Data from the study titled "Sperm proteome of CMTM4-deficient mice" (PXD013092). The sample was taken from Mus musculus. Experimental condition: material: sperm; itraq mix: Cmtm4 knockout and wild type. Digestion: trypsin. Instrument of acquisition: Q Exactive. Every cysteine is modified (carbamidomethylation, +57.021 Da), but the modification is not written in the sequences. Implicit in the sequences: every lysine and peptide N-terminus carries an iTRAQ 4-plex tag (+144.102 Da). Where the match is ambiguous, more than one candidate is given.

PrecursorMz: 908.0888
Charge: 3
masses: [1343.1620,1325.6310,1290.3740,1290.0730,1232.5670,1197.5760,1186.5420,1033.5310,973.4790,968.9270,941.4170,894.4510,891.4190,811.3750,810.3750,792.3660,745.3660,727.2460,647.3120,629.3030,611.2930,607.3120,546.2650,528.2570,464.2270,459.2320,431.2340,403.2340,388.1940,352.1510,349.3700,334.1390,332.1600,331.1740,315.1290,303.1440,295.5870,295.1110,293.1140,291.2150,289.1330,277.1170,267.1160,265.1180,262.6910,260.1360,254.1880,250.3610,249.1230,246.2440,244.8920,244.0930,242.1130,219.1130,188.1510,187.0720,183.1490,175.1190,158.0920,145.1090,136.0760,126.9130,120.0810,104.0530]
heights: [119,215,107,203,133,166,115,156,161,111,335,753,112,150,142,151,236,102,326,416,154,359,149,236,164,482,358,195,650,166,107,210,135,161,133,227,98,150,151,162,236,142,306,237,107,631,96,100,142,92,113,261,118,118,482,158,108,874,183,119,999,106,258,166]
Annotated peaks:
175.1190,y1 +R
464.2270,y4 +SAM
894.4510,y8
607.3120,y10^2+ +YR
745.3660,y12^2+ +FE
891.4190,y14^2+ +YE
260.1360,b1 +D
331.1740,b2 +A
388.1940,b3 +G
459.2320,b4 +A
546.2650,b5 +S
647.3120,b6 +T
810.3750,b7 +Y
941.4170,b8 +M
158.0920,y1-NH3
289.1330,y2-NH3
1033.5310,y9-NH3
1325.6310,y11-NH3
528.2570,b5-H2O
629.3030,b6-H2O
792.3660,b7-H2O
431.2340,a4
249.1230,internal EF-CO
265.1180,internal TY
267.1160,internal YM-CO
277.1170,internal EF
293.1140,internal YE
295.1110,internal YM
332.1600,internal PSF
334.1390,internal STY-H2O
352.1510,internal STY
104.0530,immonium M
120.0810,immonium F
136.0760,immonium Y
145.1090,whole tag
Candidates, best first:
- DAGASTYMYEFEYRPSFVSAMR - 99%
Chemical formula: C119[13C]3H176N29[15N]O37S2
Calculated monoisotopic mass: 2721.2325 Da
Mass error: +4.4 ppm
Intensity explained: 71%
Cleavages seen: 13 of 21
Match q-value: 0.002
Observed mass: 2721.245 Da
Stretches of unproven order: Y9-E10, F11-E12, Y13-R14, P15-V18, S19-M21